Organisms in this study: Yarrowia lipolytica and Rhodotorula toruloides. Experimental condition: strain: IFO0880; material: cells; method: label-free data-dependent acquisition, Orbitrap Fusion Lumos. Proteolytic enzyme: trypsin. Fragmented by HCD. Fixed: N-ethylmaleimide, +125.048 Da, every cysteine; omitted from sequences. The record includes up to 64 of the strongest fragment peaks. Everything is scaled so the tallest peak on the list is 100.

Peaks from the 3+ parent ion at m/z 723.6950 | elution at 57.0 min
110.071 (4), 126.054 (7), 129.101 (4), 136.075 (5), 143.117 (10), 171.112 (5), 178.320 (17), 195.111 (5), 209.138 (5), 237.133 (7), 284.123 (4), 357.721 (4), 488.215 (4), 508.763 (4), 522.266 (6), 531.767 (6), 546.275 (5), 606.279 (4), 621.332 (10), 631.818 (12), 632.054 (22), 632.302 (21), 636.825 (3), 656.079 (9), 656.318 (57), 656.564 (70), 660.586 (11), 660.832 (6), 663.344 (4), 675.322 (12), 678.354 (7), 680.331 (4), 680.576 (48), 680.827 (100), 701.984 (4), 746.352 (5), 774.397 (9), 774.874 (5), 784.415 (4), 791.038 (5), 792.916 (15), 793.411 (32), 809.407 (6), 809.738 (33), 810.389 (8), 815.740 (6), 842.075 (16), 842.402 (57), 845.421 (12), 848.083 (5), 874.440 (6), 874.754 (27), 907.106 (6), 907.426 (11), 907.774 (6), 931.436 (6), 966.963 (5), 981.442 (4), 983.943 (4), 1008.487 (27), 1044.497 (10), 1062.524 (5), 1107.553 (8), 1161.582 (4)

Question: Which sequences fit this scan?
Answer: HVADVVGPEGTVYAVEFSHR
Certainty: 0.99

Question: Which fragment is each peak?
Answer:
m/z 110.071: imm(H)
m/z 136.075: imm(Y)
m/z 209.138: a2
m/z 237.133: b2
m/z 522.266: b5
m/z 531.767: b11++
m/z 546.275: y4
m/z 621.332: b6
m/z 675.322: y5
m/z 678.354: b7
m/z 746.352: y13++
m/z 774.397: y6
m/z 774.874: y14++
m/z 845.421: y7
m/z 966.963: y18++
m/z 1008.487: y8
m/z 1044.497: b11-H2O
m/z 1062.524: b11
m/z 1107.553: y9
m/z 1161.582: b12

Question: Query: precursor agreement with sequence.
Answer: The calculated m/z is 723.6956, so the error is -0.9 ppm.

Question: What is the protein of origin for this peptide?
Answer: rRNA 2'-O-methyltransferase fibrillarin (Rt10032_c24g6686, A0A511KQN1, Rhodotorula toruloides), residues 198 to 217 (shared; other genes: 3).